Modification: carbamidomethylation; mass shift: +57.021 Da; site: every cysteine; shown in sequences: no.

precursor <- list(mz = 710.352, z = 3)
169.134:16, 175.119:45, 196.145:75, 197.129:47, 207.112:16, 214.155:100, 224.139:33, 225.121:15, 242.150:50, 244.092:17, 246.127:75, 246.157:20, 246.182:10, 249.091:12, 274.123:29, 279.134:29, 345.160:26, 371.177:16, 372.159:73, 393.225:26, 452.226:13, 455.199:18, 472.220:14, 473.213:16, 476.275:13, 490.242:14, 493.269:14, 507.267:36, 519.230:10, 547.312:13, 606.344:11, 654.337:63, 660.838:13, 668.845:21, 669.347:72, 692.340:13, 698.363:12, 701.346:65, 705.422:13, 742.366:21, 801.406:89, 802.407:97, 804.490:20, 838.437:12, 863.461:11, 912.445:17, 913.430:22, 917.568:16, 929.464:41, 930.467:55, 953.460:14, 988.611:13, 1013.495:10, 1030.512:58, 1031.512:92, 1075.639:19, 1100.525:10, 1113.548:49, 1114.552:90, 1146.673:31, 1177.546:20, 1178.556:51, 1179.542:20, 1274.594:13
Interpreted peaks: 246.182: y2 +VK | 476.275: y4 +TE | 547.312: y5 +A | 838.437: y7 +QY | 953.460: y8 +D | 1100.525: y9 +F | 1274.594: y11 +SS | 242.150: b2 +LQ | 742.366: b7 | 224.139: b2-H2O | 225.121: b2-NH3 | 214.155: a2
Likeliest peptide: LQASVQDLSSFDQYATEVK
Estimated confidence: fairly high, 90%
Intensity explained: 15% | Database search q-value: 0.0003 | Source protein: ATPase V1 complex subunit H C-terminal domain-containing protein (733031, A0A8R2M4V1) | Residues: 398-416 | Organism: Bombyx mori | Observed mass: 2128.034 Da | Order not fixed by the main ion series: L1-Q2, A3-D7, Q13-Y14, T16-E17, V18-K19
Probable co-eluting peptide: QIM[Oxidation]TQFFNFAR [z=2] - 175.119: y1 | 246.157: y2 | 393.225: y3 | 507.267: y4 | 654.337: y5 | 801.406: y6 | 929.464: y7 | 1030.512: y8 | 1177.546: y9

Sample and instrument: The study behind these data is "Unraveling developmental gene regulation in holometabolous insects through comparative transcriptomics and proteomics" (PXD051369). Species of origin: Bombyx mori. The sample: material: whole animal; time: egg, freshly laid (white); stage: egg. The protein sample was treated with trypsin for digestion. Spectra from Orbitrap Exploris 480, fragmentation method HCD.